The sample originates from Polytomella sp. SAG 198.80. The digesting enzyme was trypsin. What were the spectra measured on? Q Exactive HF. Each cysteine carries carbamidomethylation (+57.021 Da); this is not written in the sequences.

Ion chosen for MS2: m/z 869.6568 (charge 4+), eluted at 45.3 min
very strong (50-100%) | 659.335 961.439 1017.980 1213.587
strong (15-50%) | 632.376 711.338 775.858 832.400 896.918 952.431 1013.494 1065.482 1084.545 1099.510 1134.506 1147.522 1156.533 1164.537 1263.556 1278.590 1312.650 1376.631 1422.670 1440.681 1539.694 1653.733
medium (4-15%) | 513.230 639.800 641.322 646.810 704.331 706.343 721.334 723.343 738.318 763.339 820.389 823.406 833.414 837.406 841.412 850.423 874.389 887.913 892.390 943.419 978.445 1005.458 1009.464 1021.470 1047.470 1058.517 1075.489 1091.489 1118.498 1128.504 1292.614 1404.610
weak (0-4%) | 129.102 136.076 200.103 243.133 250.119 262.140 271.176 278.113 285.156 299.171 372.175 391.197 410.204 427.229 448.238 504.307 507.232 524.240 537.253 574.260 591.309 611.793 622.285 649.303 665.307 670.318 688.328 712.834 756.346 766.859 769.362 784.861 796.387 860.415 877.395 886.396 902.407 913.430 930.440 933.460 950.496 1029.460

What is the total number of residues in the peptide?
It contains 30 residues.

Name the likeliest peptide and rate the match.
LKDSFNDGTSVNYLEELEEAYRQDPNSVDK (firm)

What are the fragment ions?
y1-H2O+ = 129.102, imm. Y = 136.076, int(LE) = 243.133, int(NY-CO) = 250.119, y2+ = 262.140, int(NY) = 278.113, int(LEE) = 372.175, int(NYL) = 391.197, y4+ = 448.238, int(PNSVD) = 513.230, b10-H2O++ = 524.240, b11-NH3++ = 574.260, b5+ = 591.309, b12++ = 639.800, y6-H2O+ = 641.322, y11++ = 646.810, y6+ = 659.335, b6-NH3+ = 688.328, y12++ = 711.338, b13++ = 721.334, y7-H2O+ = 756.346, y13-H2O++ = 766.859, b14-NH3++ = 769.362, y13++ = 775.858, b7+ = 820.389, y14-H2O++ = 823.406, y14++ = 832.400, b8+ = 877.395, y15-H2O++ = 887.913, y15++ = 896.918, y8+ = 902.407, y16-H2O++ = 952.431, y16++ = 961.439, b9+ = 978.445, y17-NH3++ = 1009.464, y17++ = 1017.980, b10-H2O+ = 1047.470, y9+ = 1058.517, b10+ = 1065.482, y18++ = 1099.510, b11-NH3+ = 1147.522, y19++ = 1156.533, b11+ = 1164.537, b12+ = 1278.590, y11+ = 1292.614

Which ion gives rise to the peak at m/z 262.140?
mz=262.140; ion=y2+; description=the last 2 residues (DK), charge 1+